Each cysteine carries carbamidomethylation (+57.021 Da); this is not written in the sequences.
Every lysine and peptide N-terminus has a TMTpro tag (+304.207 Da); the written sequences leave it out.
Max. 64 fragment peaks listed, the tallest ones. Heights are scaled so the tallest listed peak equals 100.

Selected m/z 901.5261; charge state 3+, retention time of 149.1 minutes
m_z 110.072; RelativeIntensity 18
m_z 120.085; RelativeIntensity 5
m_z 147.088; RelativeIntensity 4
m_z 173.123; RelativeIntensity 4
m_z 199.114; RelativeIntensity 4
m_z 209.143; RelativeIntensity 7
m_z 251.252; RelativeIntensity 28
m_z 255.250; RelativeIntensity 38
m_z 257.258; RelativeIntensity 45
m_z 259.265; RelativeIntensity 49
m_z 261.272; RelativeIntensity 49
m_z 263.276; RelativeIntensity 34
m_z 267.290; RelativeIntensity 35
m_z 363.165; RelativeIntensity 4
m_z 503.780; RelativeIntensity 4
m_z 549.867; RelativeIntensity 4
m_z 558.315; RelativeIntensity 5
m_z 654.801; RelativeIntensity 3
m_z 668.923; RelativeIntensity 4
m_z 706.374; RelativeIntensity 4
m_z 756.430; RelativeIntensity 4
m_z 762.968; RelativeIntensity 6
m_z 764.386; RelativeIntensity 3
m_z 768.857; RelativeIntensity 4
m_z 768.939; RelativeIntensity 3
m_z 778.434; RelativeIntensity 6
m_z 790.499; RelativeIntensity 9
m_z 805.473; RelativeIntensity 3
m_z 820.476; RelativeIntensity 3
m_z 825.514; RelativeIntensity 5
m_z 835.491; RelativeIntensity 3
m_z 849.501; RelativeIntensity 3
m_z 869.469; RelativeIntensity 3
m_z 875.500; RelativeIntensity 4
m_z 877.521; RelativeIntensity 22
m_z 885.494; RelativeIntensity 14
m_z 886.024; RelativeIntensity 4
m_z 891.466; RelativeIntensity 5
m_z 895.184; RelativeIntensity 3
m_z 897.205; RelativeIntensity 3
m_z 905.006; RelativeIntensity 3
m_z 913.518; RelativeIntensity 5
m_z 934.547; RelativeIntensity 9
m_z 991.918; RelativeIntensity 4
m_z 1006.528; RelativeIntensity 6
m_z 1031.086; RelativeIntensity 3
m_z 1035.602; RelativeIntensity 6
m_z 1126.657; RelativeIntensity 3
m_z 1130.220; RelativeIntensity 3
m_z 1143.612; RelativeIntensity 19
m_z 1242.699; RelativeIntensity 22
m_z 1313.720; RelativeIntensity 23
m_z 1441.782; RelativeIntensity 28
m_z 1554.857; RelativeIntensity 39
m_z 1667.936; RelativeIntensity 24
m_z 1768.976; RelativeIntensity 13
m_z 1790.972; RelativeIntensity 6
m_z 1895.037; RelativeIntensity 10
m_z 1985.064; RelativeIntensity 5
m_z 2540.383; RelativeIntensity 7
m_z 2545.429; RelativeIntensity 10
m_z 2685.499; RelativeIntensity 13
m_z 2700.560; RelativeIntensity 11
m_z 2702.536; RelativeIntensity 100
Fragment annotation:
790.499,y4
934.547,y6
1035.602,y7
778.434,b4
877.521,b5
1143.612,b7
1242.699,b8
1313.720,b9
1441.782,b10
1554.857,b11
1667.936,b12
1768.976,b13
913.518,b14++
768.939,b11-H2O++
905.006,b14-NH3++
1895.037,b15-H2O
2702.536,precursor
110.072,immonium H
Potential peptides: {"TPFQVEHVAQLLTGSPELK": "90%"}
Mods: only the fixed ones
Elemental formula: C111[13C]14H202N26[15N]4O35
Calculated monoisotopic mass: 2701.5300 Da
Error: +9.8 ppm
Explained intensity: 43%
Cleavages seen: 11 of 18
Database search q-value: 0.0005
From protein: m7GpppX diphosphatase (Dcps, G3HFJ1)
Protein positions: 86-104
Stretches of unproven order: T1-Q4, E6-H7, P16-K19

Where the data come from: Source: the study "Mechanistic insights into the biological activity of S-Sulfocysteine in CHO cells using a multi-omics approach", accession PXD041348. Derived from Cricetulus griseus. Recorded for this sample: run type: fraction series; strain: CHO-K1 GS; material: cells; extract: tryptic peptides, high pH reversed-phase fraction; fraction: fraction 4. Cleavage enzyme: trypsin. The data come from timsTOF Pro.